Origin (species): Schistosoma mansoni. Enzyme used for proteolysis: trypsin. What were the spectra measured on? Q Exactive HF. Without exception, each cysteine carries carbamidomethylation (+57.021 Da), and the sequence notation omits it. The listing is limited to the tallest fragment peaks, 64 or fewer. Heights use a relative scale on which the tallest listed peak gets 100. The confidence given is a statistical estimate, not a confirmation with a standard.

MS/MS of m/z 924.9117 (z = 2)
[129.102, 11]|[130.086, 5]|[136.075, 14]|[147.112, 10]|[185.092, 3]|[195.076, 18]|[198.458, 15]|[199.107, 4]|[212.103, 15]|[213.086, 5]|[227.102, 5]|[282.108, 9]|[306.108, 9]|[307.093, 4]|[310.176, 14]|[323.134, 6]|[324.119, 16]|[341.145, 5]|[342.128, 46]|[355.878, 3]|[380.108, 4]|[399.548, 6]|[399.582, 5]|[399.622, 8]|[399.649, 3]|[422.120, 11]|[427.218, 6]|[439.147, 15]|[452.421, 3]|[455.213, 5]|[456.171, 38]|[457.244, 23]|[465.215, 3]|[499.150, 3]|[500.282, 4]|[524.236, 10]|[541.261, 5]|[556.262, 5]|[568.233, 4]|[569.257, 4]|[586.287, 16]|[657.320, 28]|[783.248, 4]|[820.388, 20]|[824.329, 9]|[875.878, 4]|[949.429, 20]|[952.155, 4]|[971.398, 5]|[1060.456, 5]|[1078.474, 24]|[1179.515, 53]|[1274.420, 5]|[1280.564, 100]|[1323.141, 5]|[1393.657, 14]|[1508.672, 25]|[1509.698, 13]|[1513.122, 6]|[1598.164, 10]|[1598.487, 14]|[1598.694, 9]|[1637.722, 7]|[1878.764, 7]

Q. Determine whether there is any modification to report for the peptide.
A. No modification to report.

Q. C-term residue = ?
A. It is lysine (K).

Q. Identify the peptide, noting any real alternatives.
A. NPEDITTEEYAEFYK (confidence 99%)

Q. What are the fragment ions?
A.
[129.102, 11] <y1-H2O>|[130.086, 5] <y1-NH3>|[136.075, 14] <imm(Y)>|[147.112, 10] <y1>|[185.092, 3] <n/a>|[195.076, 18] <b2-NH3>|[198.458, 15] <n/a>|[199.107, 4] <int PE-CO>|[212.103, 15] <b2>|[213.086, 5] <n/a>|[227.102, 5] <int PE>|[282.108, 9] <n/a>|[306.108, 9] <n/a>|[307.093, 4] <n/a>|[310.176, 14] <y2>|[323.134, 6] <b3-H2O>|[324.119, 16] <b3-NH3>|[341.145, 5] <b3>|[342.128, 46] <int PED>|[355.878, 3] <n/a>|[380.108, 4] <n/a>|[399.548, 6] <n/a>|[399.582, 5] <n/a>|[399.622, 8] <n/a>|[399.649, 3] <n/a>|[422.120, 11] <n/a>|[427.218, 6] <n/a>|[439.147, 15] <b4-NH3>|[452.421, 3] <n/a>|[455.213, 5] <int PEDI>|[456.171, 38] <b4>|[457.244, 23] <y3>|[465.215, 3] <n/a>|[499.150, 3] <n/a>|[500.282, 4] <n/a>|[524.236, 10] <n/a>|[541.261, 5] <a5>|[556.262, 5] <int PEDIT>|[568.233, 4] <n/a>|[569.257, 4] <b5>|[586.287, 16] <y4>|[657.320, 28] <y5>|[783.248, 4] <n/a>|[820.388, 20] <y6>|[824.329, 9] <n/a>|[875.878, 4] <n/a>|[949.429, 20] <y7>|[952.155, 4] <n/a>|[971.398, 5] <n/a>|[1060.456, 5] <y8-H2O>|[1078.474, 24] <y8>|[1179.515, 53] <y9>|[1274.420, 5] <n/a>|[1280.564, 100] <y10>|[1323.141, 5] <n/a>|[1393.657, 14] <y11>|[1508.672, 25] <y12>|[1509.698, 13] <n/a>|[1513.122, 6] <n/a>|[1598.164, 10] <n/a>|[1598.487, 14] <n/a>|[1598.694, 9] <n/a>|[1637.722, 7] <y13>|[1878.764, 7] <n/a>